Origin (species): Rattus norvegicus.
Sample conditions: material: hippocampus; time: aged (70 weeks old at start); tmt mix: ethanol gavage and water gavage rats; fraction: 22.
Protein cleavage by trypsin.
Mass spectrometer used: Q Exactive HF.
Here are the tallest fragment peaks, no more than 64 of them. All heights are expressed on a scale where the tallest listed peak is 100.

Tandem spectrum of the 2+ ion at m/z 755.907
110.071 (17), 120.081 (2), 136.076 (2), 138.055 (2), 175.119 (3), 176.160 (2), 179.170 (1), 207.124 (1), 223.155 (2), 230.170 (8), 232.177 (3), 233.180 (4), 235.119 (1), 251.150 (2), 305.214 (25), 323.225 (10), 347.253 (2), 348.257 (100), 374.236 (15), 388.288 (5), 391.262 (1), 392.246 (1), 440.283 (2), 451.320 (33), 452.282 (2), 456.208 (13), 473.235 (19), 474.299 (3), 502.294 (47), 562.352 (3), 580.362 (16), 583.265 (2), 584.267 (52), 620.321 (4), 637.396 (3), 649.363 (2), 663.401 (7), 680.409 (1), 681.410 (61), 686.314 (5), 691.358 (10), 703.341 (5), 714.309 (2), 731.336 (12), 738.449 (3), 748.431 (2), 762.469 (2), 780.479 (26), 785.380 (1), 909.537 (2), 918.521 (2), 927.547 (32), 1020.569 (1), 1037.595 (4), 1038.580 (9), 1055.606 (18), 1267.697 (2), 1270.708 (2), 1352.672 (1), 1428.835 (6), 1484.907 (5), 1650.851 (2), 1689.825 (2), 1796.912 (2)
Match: [TMTpro]-C[Trioxidation]QFVTEK[TMTpro] - probable, 90%
Matched intensity: 51%
Cleavages seen: 6 of 6
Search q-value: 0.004
Organism: Rattus norvegicus
Measured neutral mass: 1509.799 Da
Order taken from the database: none
Peak assignments:
* 451.320 = y1
* 580.362 = y2
* 681.410 = y3
* 780.479 = y4
* 927.547 = y5
* 1055.606 = y6
* 456.208 = b1
* 584.267 = b2
* 731.336 = b3
* 562.352 = y2-18
* 663.401 = y3-18
* 762.469 = y4-18
* 909.537 = y5-18
* 1037.595 = y6-18
* 1038.580 = y6-17
* 714.309 = b3-17
* 703.341 = a3
* 120.081 = Imm-F
* 305.214 = tag ion